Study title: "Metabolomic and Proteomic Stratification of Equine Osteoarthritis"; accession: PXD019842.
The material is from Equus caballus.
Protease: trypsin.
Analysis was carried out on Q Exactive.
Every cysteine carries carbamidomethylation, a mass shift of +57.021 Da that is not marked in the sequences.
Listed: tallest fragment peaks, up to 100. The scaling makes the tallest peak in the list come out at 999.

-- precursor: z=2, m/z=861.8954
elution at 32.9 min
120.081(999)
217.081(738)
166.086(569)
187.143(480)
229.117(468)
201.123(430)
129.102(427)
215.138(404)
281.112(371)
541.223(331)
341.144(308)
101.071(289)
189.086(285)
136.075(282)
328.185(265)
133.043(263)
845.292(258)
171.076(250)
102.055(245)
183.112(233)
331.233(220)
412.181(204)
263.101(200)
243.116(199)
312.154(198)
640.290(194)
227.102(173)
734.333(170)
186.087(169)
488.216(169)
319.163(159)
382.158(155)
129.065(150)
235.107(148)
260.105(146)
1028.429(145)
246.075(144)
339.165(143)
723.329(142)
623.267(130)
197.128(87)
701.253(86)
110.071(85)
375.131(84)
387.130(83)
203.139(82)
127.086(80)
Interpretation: IDVCPENAEVTLTDF (prob. 99%)
Modifications: only the fixed ones | Share of listed intensity explained: 46% | Backbone bonds with an ion: 7 of 14 | Residues the ladder does not order: I1-D2, P5-E9, V10-L12
Assignments: 166.09 is y1 | 281.11 is y2 | 382.16 is y3 | 229.12 is b2 | 328.19 is b3 | 488.22 is b4 | 1028.43 is b9 | 263.10 is y2-H2O | 201.12 is a2 | 341.14 is int. PEN | 375.13 is int. DVC | 387.13 is int. CPE | 412.18 is int. PENA | 541.22 is int. PENAE | 640.29 is int. PENAEV | 102.06 is immonium E | 120.08 is immonium F | 133.04 is immonium C(cam)